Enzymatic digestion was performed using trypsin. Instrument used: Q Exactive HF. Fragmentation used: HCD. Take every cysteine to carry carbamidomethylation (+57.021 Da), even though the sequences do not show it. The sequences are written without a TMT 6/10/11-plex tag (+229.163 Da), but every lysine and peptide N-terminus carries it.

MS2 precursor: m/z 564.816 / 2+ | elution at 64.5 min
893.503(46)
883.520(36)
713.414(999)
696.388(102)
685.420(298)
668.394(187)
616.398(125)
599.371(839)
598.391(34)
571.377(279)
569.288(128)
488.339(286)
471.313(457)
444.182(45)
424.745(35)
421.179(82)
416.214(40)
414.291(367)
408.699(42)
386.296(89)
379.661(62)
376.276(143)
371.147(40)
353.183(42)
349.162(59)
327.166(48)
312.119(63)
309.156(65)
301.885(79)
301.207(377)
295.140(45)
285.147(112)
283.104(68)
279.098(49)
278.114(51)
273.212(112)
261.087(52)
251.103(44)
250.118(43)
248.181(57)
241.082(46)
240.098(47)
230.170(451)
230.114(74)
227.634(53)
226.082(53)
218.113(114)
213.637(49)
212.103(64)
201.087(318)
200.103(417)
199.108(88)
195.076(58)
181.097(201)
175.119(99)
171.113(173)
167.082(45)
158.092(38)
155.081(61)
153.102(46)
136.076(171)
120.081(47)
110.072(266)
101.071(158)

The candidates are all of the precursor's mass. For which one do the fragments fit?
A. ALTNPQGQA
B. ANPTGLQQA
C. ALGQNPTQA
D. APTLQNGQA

Chosen: C (ALGQNPTQA).

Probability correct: 99%
What each peak is: y(2) 218.11, y(4) 416.21, b(1) 301.21, b(2) 414.29, b(3) 471.31, b(4) 599.37, b(5) 713.41, y(2)-H2O 200.10, y(2)-NH3 201.09, b(5)-NH3 696.39, b(7)-H2O 893.50, a(1) 273.21, a(2) 386.30, a(4) 571.38, a(5) 685.42, int LG 171.11, int PT-H2O 181.10, int PT 199.11, int NP 212.10, int TQ 230.11, int PTQ-H2O 309.16, int PTQ 327.17, immonium Q 101.07, cleaved tag 230.17